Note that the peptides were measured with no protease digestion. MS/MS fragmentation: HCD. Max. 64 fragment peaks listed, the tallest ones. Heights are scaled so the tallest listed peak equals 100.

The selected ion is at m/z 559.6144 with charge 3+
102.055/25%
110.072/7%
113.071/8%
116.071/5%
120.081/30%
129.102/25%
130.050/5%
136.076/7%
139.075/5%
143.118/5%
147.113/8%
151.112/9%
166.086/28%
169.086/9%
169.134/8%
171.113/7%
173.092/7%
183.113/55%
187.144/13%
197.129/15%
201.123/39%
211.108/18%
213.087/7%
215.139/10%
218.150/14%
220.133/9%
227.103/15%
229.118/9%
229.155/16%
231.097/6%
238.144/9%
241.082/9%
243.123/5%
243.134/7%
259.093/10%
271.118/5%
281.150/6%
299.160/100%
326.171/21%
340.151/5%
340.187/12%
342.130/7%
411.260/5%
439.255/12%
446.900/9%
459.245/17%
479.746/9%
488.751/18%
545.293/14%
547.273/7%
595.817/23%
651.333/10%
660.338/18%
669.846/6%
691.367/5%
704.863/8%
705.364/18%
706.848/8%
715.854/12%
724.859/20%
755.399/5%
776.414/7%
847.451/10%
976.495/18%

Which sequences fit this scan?
EVEETIEATKAEEAK
Match confidence: 0.99

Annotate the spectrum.
  102.055 a1
  129.102 y1-H2O
  147.113 y1
  201.123 a2
  211.108 b2-H2O
  218.150 y2
  229.118 b2
  340.151 b3-H2O
  479.746 y9-H2O++
  488.751 y9++
  545.293 y10++
  547.273 y5
  595.817 y11++
  651.333 y12-H2O++
  660.338 y12++
  715.854 y13-H2O++
  724.859 y13++
  776.414 y7
  847.451 y8
  976.495 y9

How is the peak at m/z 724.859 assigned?
The ion observed at m/z 724.859 is y13++. It represents the last 13 residues (EETIEATKAEEAK), charge 2+.

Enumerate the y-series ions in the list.
y1, y2, y5, y7, y8, y9, y10, y11, y12 and y13.

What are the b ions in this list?
b2.